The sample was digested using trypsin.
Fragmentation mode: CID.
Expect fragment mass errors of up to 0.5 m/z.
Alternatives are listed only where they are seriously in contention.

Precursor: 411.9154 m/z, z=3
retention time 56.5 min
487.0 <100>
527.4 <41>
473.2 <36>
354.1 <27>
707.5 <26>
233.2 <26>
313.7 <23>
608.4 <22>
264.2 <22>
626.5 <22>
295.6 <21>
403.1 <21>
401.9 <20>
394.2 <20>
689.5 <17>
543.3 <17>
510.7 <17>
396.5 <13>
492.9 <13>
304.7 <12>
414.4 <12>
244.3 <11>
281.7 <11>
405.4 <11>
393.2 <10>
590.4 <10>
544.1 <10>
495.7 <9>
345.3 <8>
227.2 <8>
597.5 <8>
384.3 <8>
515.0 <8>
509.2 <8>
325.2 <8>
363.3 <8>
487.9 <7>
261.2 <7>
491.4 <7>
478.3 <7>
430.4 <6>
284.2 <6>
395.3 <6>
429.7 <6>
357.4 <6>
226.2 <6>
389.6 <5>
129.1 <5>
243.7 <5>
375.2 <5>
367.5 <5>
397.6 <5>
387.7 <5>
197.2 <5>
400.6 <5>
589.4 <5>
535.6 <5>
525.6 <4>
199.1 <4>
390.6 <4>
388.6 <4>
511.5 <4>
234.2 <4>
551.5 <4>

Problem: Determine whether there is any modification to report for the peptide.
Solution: Modifications to report: none.

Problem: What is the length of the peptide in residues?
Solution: 12 amino acid residues.

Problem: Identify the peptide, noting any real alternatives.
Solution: HNVGTVVIGLPK
Match probability: 0.99
Other contenders: -

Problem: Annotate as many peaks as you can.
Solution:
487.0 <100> b10-H2O 2+
527.4 <41> y5
473.2 <36> unknown
354.1 <27> unknown
707.5 <26> b7
233.2 <26> unknown
313.7 <23> y6 2+
608.4 <22> b6
264.2 <22> y5 2+
626.5 <22> y6
295.6 <21> unknown
403.1 <21> unknown
401.9 <20> b8-H2O 2+
394.2 <20> unknown
689.5 <17> b7-H2O
543.3 <17> unknown
510.7 <17> unknown
396.5 <13> unknown
492.9 <13> unknown
304.7 <12> b6 2+
414.4 <12> y4
244.3 <11> y2
281.7 <11> unknown
405.4 <11> unknown
393.2 <10> unknown
590.4 <10> unknown
544.1 <10> unknown
495.7 <9> b10 2+
345.3 <8> b7-H2O 2+
227.2 <8> y2-NH3
597.5 <8> unknown
384.3 <8> unknown
515.0 <8> unknown
509.2 <8> b5
325.2 <8> unknown
363.3 <8> y7 2+
487.9 <7> unknown
261.2 <7> unknown
491.4 <7> unknown
478.3 <7> unknown
430.4 <6> unknown
284.2 <6> unknown
395.3 <6> unknown
429.7 <6> unknown
357.4 <6> y3
226.2 <6> y2-H2O
389.6 <5> unknown
129.1 <5> y1-H2O
243.7 <5> unknown
375.2 <5> unknown
367.5 <5> unknown
397.6 <5> unknown
387.7 <5> unknown
197.2 <5> unknown
400.6 <5> unknown
589.4 <5> unknown
535.6 <5> unknown
525.6 <4> unknown
199.1 <4> unknown
390.6 <4> unknown
388.6 <4> unknown
511.5 <4> unknown
234.2 <4> unknown
551.5 <4> unknown

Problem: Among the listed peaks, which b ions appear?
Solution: b5, b6, b7 and b10.

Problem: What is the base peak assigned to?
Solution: m/z 487.0, ion b10-H2O 2+, the first 10 residues (HNVGTVVIGL), charge 2+ after loss of water.

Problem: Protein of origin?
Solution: Putative pre-16S rRNA nuclease (NWMN_1517, A6QHF7), residues 55 to 66.

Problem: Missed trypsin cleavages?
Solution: None were missed.